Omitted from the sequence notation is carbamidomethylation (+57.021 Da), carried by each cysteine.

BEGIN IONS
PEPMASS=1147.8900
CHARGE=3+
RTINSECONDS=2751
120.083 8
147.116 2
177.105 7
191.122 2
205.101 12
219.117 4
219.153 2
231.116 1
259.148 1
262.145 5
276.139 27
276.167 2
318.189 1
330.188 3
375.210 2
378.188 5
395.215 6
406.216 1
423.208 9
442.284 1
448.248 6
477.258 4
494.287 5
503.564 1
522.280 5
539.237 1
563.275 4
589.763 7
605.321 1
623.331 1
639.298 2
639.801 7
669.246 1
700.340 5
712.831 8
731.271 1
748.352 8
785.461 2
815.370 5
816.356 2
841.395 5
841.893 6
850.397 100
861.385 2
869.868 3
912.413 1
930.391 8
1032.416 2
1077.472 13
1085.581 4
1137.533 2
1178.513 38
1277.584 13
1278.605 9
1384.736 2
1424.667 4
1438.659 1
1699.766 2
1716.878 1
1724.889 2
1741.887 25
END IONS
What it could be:
* (ac)-EVIEIMTDRGSGKKRGFAFVTFDDHDSVDK 90%
Modified residues: acetylation on the N-terminus
Elemental formula: C150H233N41O50S
Precursor error: -5.5 ppm
Bond coverage: 13 of 29
Observed mass: 3440.648 Da
Residues whose order the peaks leave open: E1-R15, G16-F17, S27-V28
Labelled peaks:
mz,ion
120.083,imm F
147.116,y1
177.105,int GF-CO
191.122,int FA-CO
205.101,int GF
219.117,int FA
262.145,y2
276.139,int GFA
318.189,int AFV
423.208,int GFAF
448.248,y4
539.237,y9++
563.275,y5
589.763,y10++
639.298,y11++
700.340,y6
712.831,y12++
748.352,y13++
815.370,y7
841.395,y15-H2O++
841.893,y15-NH3++
850.397,y15++
930.391,y8
1077.472,y9
1178.513,y10
1277.584,y11
1424.667,y12

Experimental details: organism=Homo sapiens. Fragmentation was done with HCD.